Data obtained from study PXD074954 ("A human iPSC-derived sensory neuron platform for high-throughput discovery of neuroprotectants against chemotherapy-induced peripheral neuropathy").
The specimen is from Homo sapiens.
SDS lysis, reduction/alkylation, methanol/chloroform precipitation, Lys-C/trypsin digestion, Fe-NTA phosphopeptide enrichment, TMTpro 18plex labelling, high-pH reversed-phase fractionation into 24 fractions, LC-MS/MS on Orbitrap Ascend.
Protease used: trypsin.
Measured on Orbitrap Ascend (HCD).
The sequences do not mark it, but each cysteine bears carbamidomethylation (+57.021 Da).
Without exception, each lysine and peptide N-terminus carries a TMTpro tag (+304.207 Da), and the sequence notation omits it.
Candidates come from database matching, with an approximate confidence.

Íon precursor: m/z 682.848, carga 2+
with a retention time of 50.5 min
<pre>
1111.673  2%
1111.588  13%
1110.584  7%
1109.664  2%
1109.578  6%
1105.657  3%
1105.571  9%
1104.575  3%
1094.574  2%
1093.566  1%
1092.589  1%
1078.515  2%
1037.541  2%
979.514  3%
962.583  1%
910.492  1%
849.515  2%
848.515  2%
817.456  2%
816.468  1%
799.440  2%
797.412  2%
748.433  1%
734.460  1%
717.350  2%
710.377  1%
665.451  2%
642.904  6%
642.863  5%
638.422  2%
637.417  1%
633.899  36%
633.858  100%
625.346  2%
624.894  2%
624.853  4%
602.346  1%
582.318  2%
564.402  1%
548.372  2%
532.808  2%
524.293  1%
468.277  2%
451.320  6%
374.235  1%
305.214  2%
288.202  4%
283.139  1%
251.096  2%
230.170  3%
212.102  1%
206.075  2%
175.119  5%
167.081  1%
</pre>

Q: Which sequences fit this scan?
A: YNQSIS[+79.9663]LR
Conf.: 98%

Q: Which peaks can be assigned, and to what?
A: y1 175.119, y2 288.202, whole tag 305.214, b1 468.277, b2 582.318, precursor-H3PO4++ 633.858, b3 710.377, b4 797.412, y7-H3PO4 799.440, b5 910.492, b6-H3PO4 979.514, b7-H3PO4 1092.589

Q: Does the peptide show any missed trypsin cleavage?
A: No, none.

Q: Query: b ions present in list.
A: b1, b2, b3, b4 and b5.